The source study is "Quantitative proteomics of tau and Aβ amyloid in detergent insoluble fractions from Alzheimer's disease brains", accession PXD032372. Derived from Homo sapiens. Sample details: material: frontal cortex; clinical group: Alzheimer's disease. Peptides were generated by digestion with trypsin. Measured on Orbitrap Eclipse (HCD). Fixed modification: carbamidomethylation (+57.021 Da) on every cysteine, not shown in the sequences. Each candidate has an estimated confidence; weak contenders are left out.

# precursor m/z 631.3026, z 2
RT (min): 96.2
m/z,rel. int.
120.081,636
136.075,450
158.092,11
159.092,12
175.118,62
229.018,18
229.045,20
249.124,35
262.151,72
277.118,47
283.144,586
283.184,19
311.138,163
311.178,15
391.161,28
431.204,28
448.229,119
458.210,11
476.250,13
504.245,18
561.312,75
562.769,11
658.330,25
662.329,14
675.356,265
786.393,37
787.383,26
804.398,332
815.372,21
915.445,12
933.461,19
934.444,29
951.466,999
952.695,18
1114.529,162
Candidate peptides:
- FYFENLWSR | secure
Modifications: none; Molecular formula: C62H80N14O15; Bond coverage: 8 of 8; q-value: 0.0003; Protein match: Calcium/calmodulin-dependent protein kinase type II subunit alpha (CAMK2A, Q9UQM7); Taxon: Homo sapiens; Observed mass: 1260.591 Da
Marked peaks: y1 175.12 | y2 262.15 | y3 448.23 | y4 561.31 | y5 675.36 | y6 804.40 | y7 951.47 | y8 1114.53 | b2 311.14 | b3 458.21 | y1-NH3 158.09 | y3-NH3 431.20 | y5-NH3 658.33 | y6-H2O 786.39 | y7-H2O 933.46 | y7-NH3 934.44 | a2 283.14 | int(FE-CO) 249.12 | int(FE) 277.12 | int(FEN) 391.16 | int(FENL) 504.25 | F immonium 120.08 | Y immonium 136.08 | W immonium 159.09